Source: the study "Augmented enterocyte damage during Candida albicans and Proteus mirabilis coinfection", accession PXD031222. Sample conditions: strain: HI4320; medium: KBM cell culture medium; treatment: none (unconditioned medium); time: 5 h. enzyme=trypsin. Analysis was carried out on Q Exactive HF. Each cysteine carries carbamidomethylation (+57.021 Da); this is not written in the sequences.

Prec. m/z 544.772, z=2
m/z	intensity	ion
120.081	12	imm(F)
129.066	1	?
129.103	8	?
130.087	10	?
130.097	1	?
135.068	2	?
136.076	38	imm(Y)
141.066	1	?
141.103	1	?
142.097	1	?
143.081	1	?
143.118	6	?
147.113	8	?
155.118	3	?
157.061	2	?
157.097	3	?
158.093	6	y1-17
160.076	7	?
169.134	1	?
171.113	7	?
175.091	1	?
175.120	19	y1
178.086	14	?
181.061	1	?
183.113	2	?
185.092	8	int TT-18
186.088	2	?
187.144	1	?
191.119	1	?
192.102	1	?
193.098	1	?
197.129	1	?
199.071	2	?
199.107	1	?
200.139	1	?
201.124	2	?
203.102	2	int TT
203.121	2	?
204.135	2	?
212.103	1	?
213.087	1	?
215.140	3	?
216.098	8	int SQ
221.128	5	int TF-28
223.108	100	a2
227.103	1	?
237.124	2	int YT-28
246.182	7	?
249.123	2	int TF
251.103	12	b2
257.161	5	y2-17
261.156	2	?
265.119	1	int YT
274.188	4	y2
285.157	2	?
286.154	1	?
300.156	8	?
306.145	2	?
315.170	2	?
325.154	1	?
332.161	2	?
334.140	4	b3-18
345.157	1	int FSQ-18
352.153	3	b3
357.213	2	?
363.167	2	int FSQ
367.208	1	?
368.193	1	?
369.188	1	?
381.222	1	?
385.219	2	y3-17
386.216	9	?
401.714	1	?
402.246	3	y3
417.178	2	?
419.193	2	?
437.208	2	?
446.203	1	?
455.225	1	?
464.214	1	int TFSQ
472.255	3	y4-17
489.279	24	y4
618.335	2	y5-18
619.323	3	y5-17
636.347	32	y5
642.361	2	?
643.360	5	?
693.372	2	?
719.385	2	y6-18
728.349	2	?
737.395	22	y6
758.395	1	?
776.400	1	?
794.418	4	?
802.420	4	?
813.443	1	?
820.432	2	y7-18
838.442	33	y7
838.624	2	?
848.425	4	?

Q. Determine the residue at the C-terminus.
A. Arginine, i.e. R.

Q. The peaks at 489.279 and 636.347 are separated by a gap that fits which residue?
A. The difference is 147.068, which corresponds to phenylalanine (F), residue mass 147.068.

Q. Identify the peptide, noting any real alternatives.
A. SYTTFSQVR [99%]

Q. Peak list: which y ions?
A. y1, y2, y3, y4, y5, y6 and y7.

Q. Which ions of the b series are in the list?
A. b2 and b3.

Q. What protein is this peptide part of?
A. ribonucleoside-diphosphate reductase (nrdB, B4EZ32, Proteus mirabilis), residues 2 to 10.